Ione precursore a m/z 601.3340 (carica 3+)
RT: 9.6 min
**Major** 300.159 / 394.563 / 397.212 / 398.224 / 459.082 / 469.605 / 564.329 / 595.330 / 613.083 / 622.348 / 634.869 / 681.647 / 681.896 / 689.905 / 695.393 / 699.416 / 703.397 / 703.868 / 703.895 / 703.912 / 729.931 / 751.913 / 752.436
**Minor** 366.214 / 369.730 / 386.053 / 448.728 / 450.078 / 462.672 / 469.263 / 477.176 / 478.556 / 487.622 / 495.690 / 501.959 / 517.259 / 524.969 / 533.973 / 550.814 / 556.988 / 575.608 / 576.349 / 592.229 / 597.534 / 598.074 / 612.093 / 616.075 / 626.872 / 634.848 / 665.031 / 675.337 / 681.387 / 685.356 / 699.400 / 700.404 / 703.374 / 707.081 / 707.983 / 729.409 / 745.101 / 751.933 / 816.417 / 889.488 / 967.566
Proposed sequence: AARPVSRPAPPPAHPPPS [probable, 90%]
Elemental formula: C81H128N26O21
Monoisotopic mass: 1800.9747 Da
Error: +3.0 ppm
Bonds covered: 6 of 17
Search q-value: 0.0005
Source protein: Coiled-coil-helix-coiled-coil-helix domain containing 10 (Chchd10, Q7TNL9)
Protein positions: 9-26
Taxon: Mus musculus
Fragment assignments:
ion	m/z
y3	300.16
y4	397.21
y9 2+	448.73
b11 2+	550.81
b6-H2O	564.33
parent-H2O 3+	595.33
b13 2+	634.87
b14 2+	703.40
y14 2+	703.87
b14 2+ isotope	703.90
b15 2+	751.91
b9-NH3	889.49

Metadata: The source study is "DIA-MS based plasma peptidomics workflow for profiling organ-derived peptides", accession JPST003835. Biological source: Mus musculus. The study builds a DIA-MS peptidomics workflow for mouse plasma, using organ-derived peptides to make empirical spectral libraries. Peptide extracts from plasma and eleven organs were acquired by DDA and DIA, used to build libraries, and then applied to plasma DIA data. Experimental condition: material: liver; extract: endogenous peptide extract. No digest: the peptides were measured without adding a protease. Recorded on timsTOF HT.